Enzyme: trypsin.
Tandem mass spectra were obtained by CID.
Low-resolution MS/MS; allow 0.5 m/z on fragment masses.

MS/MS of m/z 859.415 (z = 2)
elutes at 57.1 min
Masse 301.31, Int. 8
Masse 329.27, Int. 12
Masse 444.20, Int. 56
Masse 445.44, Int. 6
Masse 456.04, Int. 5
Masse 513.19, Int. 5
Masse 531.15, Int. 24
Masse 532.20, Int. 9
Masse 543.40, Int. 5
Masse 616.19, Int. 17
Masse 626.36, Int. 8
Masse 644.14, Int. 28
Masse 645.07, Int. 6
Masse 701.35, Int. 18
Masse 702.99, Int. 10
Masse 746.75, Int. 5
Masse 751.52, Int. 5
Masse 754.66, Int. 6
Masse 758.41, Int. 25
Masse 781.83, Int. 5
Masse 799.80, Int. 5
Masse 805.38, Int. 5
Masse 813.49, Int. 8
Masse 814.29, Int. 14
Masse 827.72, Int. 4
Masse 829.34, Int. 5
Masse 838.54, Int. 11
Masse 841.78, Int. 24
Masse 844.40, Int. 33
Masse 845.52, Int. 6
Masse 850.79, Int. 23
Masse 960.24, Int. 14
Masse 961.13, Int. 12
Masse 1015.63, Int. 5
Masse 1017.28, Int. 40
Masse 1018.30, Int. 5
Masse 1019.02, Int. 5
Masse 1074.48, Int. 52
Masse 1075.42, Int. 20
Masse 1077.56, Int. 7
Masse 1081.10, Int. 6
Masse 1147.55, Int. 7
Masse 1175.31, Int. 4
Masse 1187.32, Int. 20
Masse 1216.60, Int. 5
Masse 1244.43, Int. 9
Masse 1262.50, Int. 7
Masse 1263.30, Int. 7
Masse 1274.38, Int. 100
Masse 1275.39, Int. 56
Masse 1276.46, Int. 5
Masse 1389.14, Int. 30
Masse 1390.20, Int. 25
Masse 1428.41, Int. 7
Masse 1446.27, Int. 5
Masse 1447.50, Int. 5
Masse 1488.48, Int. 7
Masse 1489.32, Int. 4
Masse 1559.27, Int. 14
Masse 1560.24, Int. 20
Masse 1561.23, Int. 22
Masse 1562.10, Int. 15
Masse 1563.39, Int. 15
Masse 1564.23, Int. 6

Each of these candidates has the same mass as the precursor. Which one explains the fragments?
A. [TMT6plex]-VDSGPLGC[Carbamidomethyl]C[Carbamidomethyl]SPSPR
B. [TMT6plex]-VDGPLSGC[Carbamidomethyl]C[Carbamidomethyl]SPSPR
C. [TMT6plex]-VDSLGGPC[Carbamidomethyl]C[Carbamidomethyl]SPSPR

C ([TMT6plex]-VDSLGGPC[Carbamidomethyl]C[Carbamidomethyl]SPSPR). Per candidate, the matched b and y ions number 13 for A, 11 for B and 19 for C.

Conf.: secure, 99%
Annotated peaks: y12 = 1274.38; b2 = 444.20; y12 isotope = 1275.39; y10 = 1074.48; y9 = 1017.28; b4 = 644.14; b6 = 758.41; b3 = 531.15; y11 = 1187.32; y10 isotope = 1075.42; b5 = 701.35; a4 = 616.19; y8 = 960.24; b1 = 329.27; y6 = 702.99; b3 isotope = 532.20; b10-H2O = 1244.43; a1 = 301.31; b4-H2O = 626.36; b12-H2O = 1428.41; b10 = 1262.50; b4 isotope = 645.07; b3-H2O = 513.19; y5 = 543.40; y9 isotope = 1018.30; y4 = 456.04; b9 = 1175.31